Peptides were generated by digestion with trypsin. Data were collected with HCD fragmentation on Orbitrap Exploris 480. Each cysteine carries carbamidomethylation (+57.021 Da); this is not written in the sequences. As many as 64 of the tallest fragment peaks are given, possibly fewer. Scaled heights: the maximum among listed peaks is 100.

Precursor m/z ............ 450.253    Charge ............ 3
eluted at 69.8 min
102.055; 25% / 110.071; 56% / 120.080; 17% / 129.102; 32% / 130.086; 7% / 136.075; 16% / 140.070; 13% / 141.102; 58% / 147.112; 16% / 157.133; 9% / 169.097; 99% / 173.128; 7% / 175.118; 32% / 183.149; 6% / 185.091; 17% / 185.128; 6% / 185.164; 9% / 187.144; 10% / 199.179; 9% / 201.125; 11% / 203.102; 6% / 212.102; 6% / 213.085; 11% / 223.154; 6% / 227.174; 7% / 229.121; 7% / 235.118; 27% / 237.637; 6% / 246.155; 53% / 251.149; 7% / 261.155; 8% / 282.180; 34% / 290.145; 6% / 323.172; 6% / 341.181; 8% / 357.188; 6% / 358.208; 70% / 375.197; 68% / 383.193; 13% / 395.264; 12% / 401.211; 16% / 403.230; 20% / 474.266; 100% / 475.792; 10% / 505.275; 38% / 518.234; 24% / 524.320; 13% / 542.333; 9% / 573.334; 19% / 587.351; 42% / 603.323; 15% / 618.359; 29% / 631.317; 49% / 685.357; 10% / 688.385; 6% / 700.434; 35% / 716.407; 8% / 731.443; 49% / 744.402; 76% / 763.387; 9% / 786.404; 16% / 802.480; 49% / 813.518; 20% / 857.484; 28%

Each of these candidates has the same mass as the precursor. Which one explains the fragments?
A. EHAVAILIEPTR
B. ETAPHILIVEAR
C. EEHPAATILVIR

B. b and y ions matched: 1 for A, 10 for B and 1 for C.

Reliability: high, 90%
Marked peaks:
y1: 175.118
y2: 246.155
y3: 375.197
y4: 474.266
y4++: 237.637
y5: 587.351
y6: 700.434
y7: 813.518
y8++: 475.792
y9++: 524.320
y3-H2O: 357.188
y4-NH3++: 229.121
b2-H2O: 213.085
b5-H2O: 518.234
b6-H2O: 631.317
b7-H2O: 744.402
b8-H2O: 857.484
a1: 102.055
a2: 203.102
internal AP-CO: 141.102
internal AP: 169.097
internal IL-CO: 199.179
internal HI-CO: 223.154
internal IL: 227.174
internal PH: 235.118
internal HI: 251.149
imm. H: 110.071